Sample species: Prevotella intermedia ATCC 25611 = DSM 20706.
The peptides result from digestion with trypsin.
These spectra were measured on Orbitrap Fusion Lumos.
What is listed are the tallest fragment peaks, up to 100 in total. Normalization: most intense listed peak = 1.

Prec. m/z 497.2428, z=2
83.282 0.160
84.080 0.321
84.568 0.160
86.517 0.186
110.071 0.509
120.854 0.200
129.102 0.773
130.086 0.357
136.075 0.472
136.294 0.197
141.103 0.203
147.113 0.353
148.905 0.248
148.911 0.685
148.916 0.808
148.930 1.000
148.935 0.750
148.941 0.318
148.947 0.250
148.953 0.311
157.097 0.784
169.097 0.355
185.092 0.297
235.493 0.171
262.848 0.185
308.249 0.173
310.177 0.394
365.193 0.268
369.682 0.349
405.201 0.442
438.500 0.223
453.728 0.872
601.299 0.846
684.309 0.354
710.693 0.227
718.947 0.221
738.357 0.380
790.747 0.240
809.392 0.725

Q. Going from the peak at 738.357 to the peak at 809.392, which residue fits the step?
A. The interval measures 71.035 and matches alanine (A), residue mass 71.037.

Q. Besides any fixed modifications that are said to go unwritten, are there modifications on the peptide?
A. No modification to report.

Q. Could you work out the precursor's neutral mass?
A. That works out to 992.471 Da: (m/z − 1.00728) × 2.

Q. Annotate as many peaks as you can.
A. 147.113 (y1); 310.177 (y2); 601.299 (y4); 738.357 (y5); 369.682 (y5++); 809.392 (y6); 405.201 (y6++); 453.728 (y7++); 185.092 (b2); 684.309 (b6); 129.102 (y1-H2O); 130.086 (y1-NH3); 157.097 (a2); 141.103 (PA-CO internal); 169.097 (PA internal); 84.080 (imm. K-NH3); 110.071 (imm. H); 136.075 (imm. Y)

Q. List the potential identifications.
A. SPAHYQYK [0.99]

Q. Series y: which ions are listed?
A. y1, y2, y4, y5, y6 and y7.